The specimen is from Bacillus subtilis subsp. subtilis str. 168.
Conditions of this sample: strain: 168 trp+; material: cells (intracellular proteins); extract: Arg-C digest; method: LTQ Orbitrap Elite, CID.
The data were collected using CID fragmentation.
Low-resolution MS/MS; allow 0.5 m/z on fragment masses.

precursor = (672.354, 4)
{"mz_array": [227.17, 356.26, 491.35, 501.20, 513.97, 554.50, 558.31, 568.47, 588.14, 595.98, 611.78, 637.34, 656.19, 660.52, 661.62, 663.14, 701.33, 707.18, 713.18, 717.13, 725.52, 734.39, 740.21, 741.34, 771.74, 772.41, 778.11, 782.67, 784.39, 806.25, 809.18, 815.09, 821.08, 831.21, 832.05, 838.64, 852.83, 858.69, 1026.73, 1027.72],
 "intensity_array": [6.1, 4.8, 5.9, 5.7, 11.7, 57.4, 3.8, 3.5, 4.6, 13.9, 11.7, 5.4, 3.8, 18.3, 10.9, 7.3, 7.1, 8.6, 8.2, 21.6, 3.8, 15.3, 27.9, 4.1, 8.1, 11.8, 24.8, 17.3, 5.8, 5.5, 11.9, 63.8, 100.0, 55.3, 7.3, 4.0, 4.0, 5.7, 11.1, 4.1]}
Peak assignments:
| m/z | ion |
|---|---|
| 227.17 | b2 |
| 356.26 | b3 |
| 501.20 | y4 |
| 513.97 | b9++ |
| 554.50 | y14+++ |
| 568.47 | b5 |
| 588.14 | y15+++ |
| 595.98 | y10++ |
| 660.52 | y11++ |
| 707.18 | y18+++ |
| 717.13 | y12++ |
| 734.39 | y19-H2O+++ or y19-NH3+++ |
| 740.21 | y19+++ or b13-H2O++ |
| 778.11 | y20+++ |
| 782.67 | y13++ |
| 784.39 | b14++ |
| 821.08 | y21+++ |
| 831.21 | y14++ |
| 1026.73 | b9 |
| 1027.72 | b9 13C |
Candidate peptides: {"ILEIVDKNTPMLEAFREADNVLR": "confident, 99%"}
Modified residues: none
Chemical formula: C118H196N32O37S
From protein: Cell division protein FtsZ (ftsZ, P17865)
Position in protein: 169-191
Species: Bacillus subtilis
Order not shown by the fragments: I4-V5, D6-N8, F15-D19, N20-R23